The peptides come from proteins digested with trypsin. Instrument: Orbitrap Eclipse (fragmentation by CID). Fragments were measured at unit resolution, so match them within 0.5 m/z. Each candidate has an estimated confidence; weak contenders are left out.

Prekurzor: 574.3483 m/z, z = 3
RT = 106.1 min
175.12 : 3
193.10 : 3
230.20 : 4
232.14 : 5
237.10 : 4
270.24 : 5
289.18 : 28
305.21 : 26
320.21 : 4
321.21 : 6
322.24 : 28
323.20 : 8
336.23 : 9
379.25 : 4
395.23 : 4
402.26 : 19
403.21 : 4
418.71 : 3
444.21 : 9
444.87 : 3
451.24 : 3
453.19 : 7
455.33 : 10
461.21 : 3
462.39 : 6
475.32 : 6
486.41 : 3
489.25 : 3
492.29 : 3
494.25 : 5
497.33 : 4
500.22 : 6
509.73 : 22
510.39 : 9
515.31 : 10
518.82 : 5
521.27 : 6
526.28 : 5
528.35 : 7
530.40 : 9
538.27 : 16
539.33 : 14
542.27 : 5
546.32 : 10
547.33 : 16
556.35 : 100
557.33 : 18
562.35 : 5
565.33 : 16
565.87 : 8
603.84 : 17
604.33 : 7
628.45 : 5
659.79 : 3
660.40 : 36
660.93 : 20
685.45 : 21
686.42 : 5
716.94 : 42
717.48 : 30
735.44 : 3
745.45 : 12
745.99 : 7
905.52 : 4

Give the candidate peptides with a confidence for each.
[TMTpro]-TMVVTSLGLLLGGR (confidence 0.99)

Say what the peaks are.
716.94: b11 2+; 660.40: b10 2+; 289.18: y3; 685.45: y7; 402.26: y4; 603.84: b9 2+; 547.33: b8 2+; 538.27: b8-H2O 2+; 745.45: b12 2+; 515.31: y5; 686.42: y7 isotope; 628.45: y6; 232.14: y2; 497.33: y5-H2O; 403.21: y4 isotope; 905.52: b6-H2O; 175.12: y1; 735.44: b4

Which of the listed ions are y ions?
y1, y2, y3, y4, y5, y6 and y7.

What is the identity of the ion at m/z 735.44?
It is b4 at m/z 735.44: the first 4 residues (TMVV), charge 1+.